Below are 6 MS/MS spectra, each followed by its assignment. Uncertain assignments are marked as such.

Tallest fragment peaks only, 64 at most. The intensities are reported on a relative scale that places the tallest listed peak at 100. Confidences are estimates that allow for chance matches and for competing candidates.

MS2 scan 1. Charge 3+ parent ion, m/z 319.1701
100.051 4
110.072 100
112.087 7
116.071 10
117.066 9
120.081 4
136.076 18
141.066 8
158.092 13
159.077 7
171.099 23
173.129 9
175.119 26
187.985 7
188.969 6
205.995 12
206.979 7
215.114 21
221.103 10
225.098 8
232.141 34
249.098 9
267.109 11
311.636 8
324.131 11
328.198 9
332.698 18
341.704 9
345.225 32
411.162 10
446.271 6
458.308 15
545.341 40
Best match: SGEHSIIGR, probability 0.99
Molecular formula: C39H66N14O14; Mass error: +0.2 ppm; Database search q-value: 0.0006; Termini: one end was not made by the enzyme
What each peak is: y1 175.119, y2 232.141, y3 345.225, y4 458.308, y5 545.341, y6++ 341.704, b4 411.162, y1-NH3 158.092, y2-NH3 215.114, y3-NH3 328.198, y6-H2O++ 332.698, a2 117.066, int(HS) 225.098, int(EH-H2O) 249.098, int(EH) 267.109, int(GEH) 324.131, immonium H 110.072, immonium R-NH3 112.087

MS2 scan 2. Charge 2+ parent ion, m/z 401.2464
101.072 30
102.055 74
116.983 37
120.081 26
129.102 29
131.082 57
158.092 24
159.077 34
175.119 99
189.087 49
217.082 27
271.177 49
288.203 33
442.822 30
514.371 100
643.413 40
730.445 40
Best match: ASEIIIR, probability 0.99
Molecular formula: C35H64N10O11; Mass error: +3.3 ppm; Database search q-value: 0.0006; Termini: one end was not made by the enzyme
What each peak is: y1 175.119, y2 288.203, y4 514.371, y5 643.413, y6 730.445, b2 159.077, y1-NH3 158.092, y2-NH3 271.177, a2 131.082, int(SE-CO) 189.087, int(SE) 217.082, immonium E 102.055

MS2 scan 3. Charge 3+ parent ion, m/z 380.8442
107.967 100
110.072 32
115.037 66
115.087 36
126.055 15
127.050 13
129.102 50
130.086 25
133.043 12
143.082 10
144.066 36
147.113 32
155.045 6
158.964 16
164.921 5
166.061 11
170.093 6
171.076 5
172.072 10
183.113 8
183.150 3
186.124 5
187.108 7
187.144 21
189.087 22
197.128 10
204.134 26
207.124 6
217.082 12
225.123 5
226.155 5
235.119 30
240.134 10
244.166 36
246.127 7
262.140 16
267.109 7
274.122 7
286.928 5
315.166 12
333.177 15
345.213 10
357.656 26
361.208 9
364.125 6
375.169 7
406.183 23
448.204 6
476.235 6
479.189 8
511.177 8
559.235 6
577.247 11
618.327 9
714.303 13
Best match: DTLPHEDQ(+0.98)GK, probability 0.99
Molecular formula: C47H73N13O20; Mass error: +1.1 ppm; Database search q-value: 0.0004
What each peak is: y1 147.113, y2 204.134, y3 333.177, y4 448.204, y5 577.247, y6 714.303, y6++ 357.656, y7++ 406.183, b2 217.082, y1-H2O 129.102, y1-NH3 130.086, y2-H2O 186.124, y2-NH3 187.108, y3-H2O 315.166, y5-H2O 559.235, a2 189.087, precursor-NH3+++ 375.169, int(PHED) 479.189, int(HEDQ(+0.98)) 511.177, immonium H 110.072

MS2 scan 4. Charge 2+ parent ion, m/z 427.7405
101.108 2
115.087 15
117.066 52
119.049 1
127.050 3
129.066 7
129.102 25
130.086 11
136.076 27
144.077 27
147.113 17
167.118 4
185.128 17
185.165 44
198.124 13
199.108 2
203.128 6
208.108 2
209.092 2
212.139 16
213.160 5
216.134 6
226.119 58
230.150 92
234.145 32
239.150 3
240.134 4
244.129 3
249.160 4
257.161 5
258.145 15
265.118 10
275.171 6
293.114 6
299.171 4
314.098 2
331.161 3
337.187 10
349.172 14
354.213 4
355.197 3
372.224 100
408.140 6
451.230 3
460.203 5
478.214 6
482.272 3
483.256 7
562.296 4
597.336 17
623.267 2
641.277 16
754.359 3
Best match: (+57.02)-SLPQPQK, probability 0.70
What each peak is: y1 147.113, y2 275.171, y3 372.224, y5 597.336, y5++ 299.171, b2 258.145, b3 355.197, b4 483.256, y1-H2O 129.102, y1-NH3 130.086, y2-H2O 257.161, y3-H2O 354.213, y4-H2O 482.272, b2-H2O 240.134, b3-H2O 337.187, b5-H2O 562.296, a1 117.066, a2 230.150, int(PQ-CO) 198.124, int(PQ) 226.119, int(PQPQ) 451.230, immonium K 101.108

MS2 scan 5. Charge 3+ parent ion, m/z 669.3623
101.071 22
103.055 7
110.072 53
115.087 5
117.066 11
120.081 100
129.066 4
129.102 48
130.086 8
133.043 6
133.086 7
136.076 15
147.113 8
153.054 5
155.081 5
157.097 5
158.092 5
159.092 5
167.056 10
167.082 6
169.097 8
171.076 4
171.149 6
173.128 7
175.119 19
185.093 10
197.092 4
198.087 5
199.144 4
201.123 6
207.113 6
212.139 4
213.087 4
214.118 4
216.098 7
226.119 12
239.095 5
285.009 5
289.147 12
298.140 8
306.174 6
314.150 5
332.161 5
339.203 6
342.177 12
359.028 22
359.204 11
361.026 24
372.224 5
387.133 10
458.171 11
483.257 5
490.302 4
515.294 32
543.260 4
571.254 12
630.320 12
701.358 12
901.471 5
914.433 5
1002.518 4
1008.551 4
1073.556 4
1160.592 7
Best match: (+57.02)-SPQLLIHSATSLADGVPSR, probability 0.50; else SPQLLIH(+57.02)SATSLADGVPSR, probability 0.05
What each peak is (best match): y1 175.119, y3 359.204, y5 515.294, y6 630.320, y7 701.358, y9 901.471, y10 1002.518, y11 1073.556, y12 1160.592, b4 483.257, y1-NH3 158.092, a1 117.066, a2 214.118, a3 342.177, int(PQL) 339.203, immonium Q 101.071, immonium H 110.072

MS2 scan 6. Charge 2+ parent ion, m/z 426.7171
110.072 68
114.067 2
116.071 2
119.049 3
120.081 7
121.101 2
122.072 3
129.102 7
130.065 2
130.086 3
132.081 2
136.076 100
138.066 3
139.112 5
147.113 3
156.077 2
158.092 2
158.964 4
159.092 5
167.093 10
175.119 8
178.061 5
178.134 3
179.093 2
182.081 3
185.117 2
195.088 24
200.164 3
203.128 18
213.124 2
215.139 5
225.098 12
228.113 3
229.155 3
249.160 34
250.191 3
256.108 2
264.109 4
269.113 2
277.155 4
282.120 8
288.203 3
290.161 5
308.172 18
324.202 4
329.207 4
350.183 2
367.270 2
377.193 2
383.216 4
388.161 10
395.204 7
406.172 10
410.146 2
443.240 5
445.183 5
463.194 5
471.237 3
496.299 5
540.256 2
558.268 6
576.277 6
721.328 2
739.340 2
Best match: LYLGHSY, probability 0.95
Molecular formula: C41H57N9O11; Mass error: +2.2 ppm; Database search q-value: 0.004; Termini: one end was not made by the enzyme
What each peak is: y1 182.081, y2 269.113, y3 406.172, y4 463.194, y5 576.277, y6 739.340, b2 277.155, y3-H2O 388.161, y4-H2O 445.183, y5-H2O 558.268, y6-H2O 721.328, a2 249.160, int(GH-CO) 167.093, int(GH) 195.088, int(HS) 225.098, int(GHS-H2O) 264.109, int(GHS) 282.120, int(LGH) 308.172, int(LGHS) 395.204, int(YLGH) 471.237, immonium H 110.072, immonium Y 136.076

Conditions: This one is from Rattus norvegicus. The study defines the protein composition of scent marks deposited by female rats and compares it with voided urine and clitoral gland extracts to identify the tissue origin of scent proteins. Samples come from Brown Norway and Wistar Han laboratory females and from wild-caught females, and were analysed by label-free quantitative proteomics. Enzyme: trypsin.